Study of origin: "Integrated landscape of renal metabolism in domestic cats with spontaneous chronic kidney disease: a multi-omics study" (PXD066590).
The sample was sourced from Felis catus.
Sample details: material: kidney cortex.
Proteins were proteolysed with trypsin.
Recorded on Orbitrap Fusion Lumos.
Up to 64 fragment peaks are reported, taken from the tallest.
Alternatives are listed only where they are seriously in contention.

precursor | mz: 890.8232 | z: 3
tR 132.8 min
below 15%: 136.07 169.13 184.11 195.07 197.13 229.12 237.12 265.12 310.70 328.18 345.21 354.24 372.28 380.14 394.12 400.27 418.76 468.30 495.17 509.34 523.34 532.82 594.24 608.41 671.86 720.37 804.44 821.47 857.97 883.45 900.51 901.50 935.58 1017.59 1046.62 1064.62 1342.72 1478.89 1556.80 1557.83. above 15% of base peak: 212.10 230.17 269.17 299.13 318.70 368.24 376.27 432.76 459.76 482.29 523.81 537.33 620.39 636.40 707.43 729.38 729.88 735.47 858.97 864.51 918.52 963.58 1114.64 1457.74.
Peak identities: 136.07 [imm Y], 169.13 [VP-CO internal], 184.11 [PN-CO internal], 197.13 [VP internal], 212.10 [PN internal], 229.12 [VE internal], 230.17 [whole tag], 237.12 [TY-CO internal], 265.12 [TY internal], 269.17 [b3++], 299.13 [PNS internal], 310.70 [y3++], 318.70 [b4++], 328.18 [VVE internal], 345.21 [y4-H2O++], 368.24 [b5++], 372.28 [a2+], 376.27 [y1+], 380.14 [TYD internal], 394.12 [YDD internal], 400.27 [b2+], 432.76 [b6++], 459.76 [y6++], 482.29 [b7++], 495.17 [TYDD internal], 509.34 [a3+], 523.34 [y2+], 523.81 [b8-H2O++], 532.82 [b8++], 537.33 [b3+], 608.41 [a4+], 620.39 [y3+], 636.40 [b4+], 671.86 [b10++], 707.43 [y4+], 720.37 [b11-H2O++], 729.38 [b11++], 729.88 [b11++ isotope], 735.47 [b5+], 804.44 [y5-NH3+], 821.47 [y5+], 864.51 [b6+], 900.51 [y6-H2O+], 901.50 [y6-NH3+], 918.52 [y6+], 935.58 [a7+], 963.58 [b7+], 1017.59 [y7+], 1046.62 [b8-H2O+], 1064.62 [b8+], 1114.64 [y8+], 1342.72 [b10+], 1457.74 [b11+], 1556.80 [b12+]
ID: [TMT6plex]-GLHVVEVTYDDVPVPNSPFK[TMT6plex]
Chance of being right: 0.99
Modifications: a TMT 6/10/11-plex tag on the N-terminus and a TMT 6/10/11-plex tag on K20 | Molecular formula: C118[13C]8H194N26[15N]2O35 | Calculated monoisotopic mass: 2669.4470 Da | Explained intensity: 94% | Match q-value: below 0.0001 | Species: Felis catus | Residues the ladder does not order: G1-L2, Y9-D10